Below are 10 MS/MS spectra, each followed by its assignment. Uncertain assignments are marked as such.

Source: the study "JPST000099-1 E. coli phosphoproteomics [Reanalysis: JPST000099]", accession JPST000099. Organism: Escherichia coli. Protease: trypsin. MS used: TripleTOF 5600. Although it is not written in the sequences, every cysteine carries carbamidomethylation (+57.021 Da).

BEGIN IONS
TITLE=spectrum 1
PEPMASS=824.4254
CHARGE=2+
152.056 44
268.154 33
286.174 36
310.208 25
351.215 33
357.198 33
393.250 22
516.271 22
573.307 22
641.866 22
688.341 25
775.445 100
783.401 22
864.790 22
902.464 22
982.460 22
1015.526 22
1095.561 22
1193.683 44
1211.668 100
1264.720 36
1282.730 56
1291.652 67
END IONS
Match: T[+79.9663]AIAPVITIDGPSGAGK - fairly high
Matched intensity: 53%; Bond coverage: 7 of 16; Protein match: Cytidylate kinase (cmk, P0A6I2)
What each peak is: {"y6": 516.271, "y7": 573.307, "y14(2+)": 641.866, "y8": 688.341, "p-H3PO4(2+)": 775.445, "y9-H2O": 783.401, "y10": 902.464, "y11": 1015.526, "y13": 1211.668, "y14-H2O": 1264.720, "y14": 1282.730}

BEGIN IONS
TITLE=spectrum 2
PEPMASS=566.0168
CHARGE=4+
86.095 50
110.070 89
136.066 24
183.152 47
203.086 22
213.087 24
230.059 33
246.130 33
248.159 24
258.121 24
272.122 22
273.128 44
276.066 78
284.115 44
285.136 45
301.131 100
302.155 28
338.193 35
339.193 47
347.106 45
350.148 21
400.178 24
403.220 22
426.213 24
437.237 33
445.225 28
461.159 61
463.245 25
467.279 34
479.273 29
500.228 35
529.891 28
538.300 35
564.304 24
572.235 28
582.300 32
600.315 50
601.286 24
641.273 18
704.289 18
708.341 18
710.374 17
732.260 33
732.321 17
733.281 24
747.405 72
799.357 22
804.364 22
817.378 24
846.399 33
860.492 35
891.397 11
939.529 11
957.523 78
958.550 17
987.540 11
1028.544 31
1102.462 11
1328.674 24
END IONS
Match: DGVYHCLICDAPLFHSQTK - fairly high
Matched intensity: 27%; Bond coverage: 8 of 18; Protein match: Peptide methionine sulfoxide reductase MsrB (msrB, P0A748)
What each peak is: {"imm L/I": 86.095, "imm H": 110.070, "y2": 248.159, "b3": 272.122, "internal-YHC": 461.159, "y4": 463.245, "b5": 572.235, "y5-H2O": 582.300, "y5": 600.315, "b6": 732.260, "y8": 957.523, "y9": 1028.544}

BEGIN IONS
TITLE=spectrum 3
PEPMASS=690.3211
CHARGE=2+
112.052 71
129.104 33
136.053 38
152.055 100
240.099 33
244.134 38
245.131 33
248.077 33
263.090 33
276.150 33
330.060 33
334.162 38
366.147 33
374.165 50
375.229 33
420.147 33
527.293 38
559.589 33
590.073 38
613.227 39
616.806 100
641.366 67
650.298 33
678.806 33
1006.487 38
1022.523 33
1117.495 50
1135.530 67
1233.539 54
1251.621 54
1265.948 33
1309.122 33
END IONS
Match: FPEGTSEEQIDK - fairly high
Matched intensity: 32%; Bond coverage: 5 of 11; Protein match: Uncharacterized protein YggL (yggL, P38521)
What each peak is: {"y1-H2O": 129.104, "y2-H2O": 244.134, "b2": 245.131, "y3": 375.229, "y11(2+)": 616.806, "y9": 1006.487, "y10-H2O": 1117.495, "y10": 1135.530, "b11": 1233.539}

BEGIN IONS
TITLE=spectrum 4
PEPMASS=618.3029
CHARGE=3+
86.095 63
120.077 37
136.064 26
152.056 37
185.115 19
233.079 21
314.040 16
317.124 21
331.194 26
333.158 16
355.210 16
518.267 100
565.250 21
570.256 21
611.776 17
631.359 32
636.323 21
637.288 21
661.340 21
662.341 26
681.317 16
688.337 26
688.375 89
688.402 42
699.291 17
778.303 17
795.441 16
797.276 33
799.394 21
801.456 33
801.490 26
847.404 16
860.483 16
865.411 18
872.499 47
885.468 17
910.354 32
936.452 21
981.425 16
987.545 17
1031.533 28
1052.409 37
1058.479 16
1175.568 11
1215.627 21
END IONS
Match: ADIS[+79.9663]SDQIAAIGITNQR - low; or ADISS[+79.9663]DQIAAIGITNQR - very low
Protein match: Glycerol kinase (glpK, P0A6F4)
What each peak is (first sequence): {"imm L/I": 86.095, "y4": 518.267, "y5": 631.359, "y6": 688.375, "b7-H3PO4": 699.291, "b7": 797.276, "y7": 801.456, "y8": 872.499, "b8": 910.354, "b10": 1052.409}

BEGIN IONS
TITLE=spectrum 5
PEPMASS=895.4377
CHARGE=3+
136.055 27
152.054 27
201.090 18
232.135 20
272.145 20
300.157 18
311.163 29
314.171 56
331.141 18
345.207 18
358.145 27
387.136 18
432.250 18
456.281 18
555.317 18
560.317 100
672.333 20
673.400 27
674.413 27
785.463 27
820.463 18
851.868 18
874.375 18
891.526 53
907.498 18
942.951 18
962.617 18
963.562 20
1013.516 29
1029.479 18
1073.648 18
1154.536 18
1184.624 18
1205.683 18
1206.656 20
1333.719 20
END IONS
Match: EALLGCASPECYQDQAAFLGASIGR - fairly high
Matched intensity: 31%; Bond coverage: 6 of 24; Protein match: Aldose 1-epimerase (galM, P0A9C3)
What each peak is: {"b2": 201.090, "y6-NH3(2+)": 272.145, "b3": 314.171, "internal-PEC": 387.136, "y4": 432.250, "y6": 560.317, "y7": 673.400, "y8": 820.463}

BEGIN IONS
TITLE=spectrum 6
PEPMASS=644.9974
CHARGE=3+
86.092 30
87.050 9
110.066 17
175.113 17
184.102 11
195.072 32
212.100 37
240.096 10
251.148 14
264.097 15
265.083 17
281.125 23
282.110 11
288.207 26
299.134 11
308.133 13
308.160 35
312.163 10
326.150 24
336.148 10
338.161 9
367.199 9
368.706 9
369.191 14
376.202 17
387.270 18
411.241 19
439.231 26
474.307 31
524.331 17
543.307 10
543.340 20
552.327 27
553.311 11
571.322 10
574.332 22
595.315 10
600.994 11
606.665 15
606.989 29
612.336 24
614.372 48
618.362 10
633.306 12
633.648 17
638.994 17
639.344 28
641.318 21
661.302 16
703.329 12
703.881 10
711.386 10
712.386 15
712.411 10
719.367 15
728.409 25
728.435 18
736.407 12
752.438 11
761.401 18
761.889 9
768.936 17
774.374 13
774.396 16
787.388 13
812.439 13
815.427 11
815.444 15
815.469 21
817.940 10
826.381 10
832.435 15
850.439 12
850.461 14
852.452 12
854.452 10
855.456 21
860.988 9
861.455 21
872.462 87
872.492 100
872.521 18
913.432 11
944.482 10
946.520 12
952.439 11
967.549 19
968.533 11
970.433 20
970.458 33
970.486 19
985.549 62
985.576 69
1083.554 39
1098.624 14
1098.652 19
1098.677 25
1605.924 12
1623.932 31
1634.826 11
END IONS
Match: NPSISTHLLGSNAS[+79.9663]SVIR - fairly high; or NPSISTHLLGSNASS[+79.9663]VIR - very low
Matched intensity: 28%; Bond coverage: 8 of 17; Protein match: Universal stress protein G (uspG, Q8XBT3)
What each peak is (first sequence): {"b2": 212.100, "b3-H2O": 281.125, "b3-NH3": 282.110, "y2": 288.207, "b3": 299.134, "y3": 387.270, "internal-ISTH": 439.231, "y4": 474.307, "p-H3PO4(3+)": 612.336, "y14-H3PO4(2+)": 712.386, "y7-H3PO4": 728.409, "y15-H3PO4(2+)": 768.936, "b16-H3PO4(2+)": 774.396, "y16-H3PO4(2+)": 812.439, "y8-H3PO4": 815.444, "y7": 826.381, "b8-H2O": 832.435, "b8": 850.439, "y9-H3PO4": 872.462, "y9": 970.433, "y10-H3PO4": 985.549, "y11-H3PO4": 1098.624, "y15": 1634.826}

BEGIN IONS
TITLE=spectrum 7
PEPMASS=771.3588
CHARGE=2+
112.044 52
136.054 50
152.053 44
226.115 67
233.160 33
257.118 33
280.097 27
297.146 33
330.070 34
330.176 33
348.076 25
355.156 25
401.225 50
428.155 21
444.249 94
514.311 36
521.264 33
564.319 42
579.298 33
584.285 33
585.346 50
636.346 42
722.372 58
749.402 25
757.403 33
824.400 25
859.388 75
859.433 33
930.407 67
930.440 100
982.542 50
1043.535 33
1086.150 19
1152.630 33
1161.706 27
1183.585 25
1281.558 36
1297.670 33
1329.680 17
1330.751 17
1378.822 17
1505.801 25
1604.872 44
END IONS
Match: FLS[+79.9663]ALAGENDPEAK - fairly high
Matched intensity: 32%; Bond coverage: 5 of 13; Protein match: GMP synthase [glutamine-hydrolyzing] (guaA, P64295)
What each peak is: {"b3-H3PO4": 330.176, "b4-H3PO4": 401.225, "b3": 428.155, "y4": 444.249, "b5-H3PO4": 514.311, "b6-H3PO4": 585.346, "p-H3PO4(2+)": 722.372, "y8": 859.388, "y9": 930.407, "y12-H3PO4": 1183.585, "y12": 1281.558}

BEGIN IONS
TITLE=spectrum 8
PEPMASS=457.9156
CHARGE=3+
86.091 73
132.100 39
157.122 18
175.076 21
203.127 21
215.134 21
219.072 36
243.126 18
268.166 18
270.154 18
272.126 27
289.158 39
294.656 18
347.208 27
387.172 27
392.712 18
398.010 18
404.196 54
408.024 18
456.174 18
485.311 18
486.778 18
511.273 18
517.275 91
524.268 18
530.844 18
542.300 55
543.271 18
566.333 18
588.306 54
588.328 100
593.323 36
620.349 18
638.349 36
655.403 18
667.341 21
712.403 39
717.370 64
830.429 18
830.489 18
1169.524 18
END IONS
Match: QAITQLEALDNR - fairly high
Matched intensity: 29%; Bond coverage: 5 of 11; Protein match: Outer membrane protein assembly factor BamD (bamD, P0AC04)
What each peak is: {"y2": 289.158, "y5(2+)": 294.656, "y3": 404.196, "y4": 517.275, "b5": 542.300, "y5": 588.306, "b6-NH3": 638.349, "y7": 830.429}

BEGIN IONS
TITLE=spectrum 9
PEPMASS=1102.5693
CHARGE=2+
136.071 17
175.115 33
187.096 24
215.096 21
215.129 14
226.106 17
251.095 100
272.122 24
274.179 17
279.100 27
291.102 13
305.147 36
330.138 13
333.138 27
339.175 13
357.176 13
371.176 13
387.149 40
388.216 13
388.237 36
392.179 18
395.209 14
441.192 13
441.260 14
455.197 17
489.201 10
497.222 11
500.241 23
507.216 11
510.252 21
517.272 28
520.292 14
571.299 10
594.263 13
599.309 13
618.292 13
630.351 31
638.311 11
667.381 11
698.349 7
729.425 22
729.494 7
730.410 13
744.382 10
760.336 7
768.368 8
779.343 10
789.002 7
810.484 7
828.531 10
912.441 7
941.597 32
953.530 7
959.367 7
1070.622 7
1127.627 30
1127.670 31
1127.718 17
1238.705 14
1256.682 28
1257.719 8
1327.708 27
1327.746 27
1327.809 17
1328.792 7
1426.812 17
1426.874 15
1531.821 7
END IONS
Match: DYLDGVDVAEGELVVLENVR - high
Matched intensity: 33%; Bond coverage: 12 of 19; Protein match: Phosphoglycerate kinase (pgk, Q8XD03)
What each peak is: {"internal-DGV": 272.122, "b2": 279.100, "internal-LEN": 357.176, "internal-DGVD": 387.149, "y3": 388.237, "b3": 392.179, "b4-H2O": 489.201, "y4-NH3": 500.241, "b4": 507.216, "y4": 517.272, "y5": 630.351, "y6": 729.425, "y7-H2O": 810.484, "y9": 1070.622, "y10": 1127.627, "y11": 1256.682, "y12": 1327.708, "y13": 1426.812}

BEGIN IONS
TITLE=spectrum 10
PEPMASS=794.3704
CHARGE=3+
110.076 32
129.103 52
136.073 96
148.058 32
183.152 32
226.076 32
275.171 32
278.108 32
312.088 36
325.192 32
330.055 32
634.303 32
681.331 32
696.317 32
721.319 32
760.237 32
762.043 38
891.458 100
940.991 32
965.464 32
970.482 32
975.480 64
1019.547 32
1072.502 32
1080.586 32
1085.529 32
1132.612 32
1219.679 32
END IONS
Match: IGYSGDS[+79.9663]SSDISLKPLNYEQK - very low; or IGYSGDSS[+79.9663]SDISLKPLNYEQK - very low; or IGYSGDSSS[+79.9663]DISLKPLNYEQK - very low; or IGYS[+79.9663]GDSSSDISLKPLNYEQK - very low
Protein match: Protein YdgA (ydgA, P77804)
What each peak is (first sequence): {"y1-H2O": 129.103, "y2": 275.171, "y5": 681.331, "y7": 891.458, "y18-H3PO4(2+)": 975.480, "y8": 1019.547, "y20-H3PO4(2+)": 1085.529, "y10": 1219.679}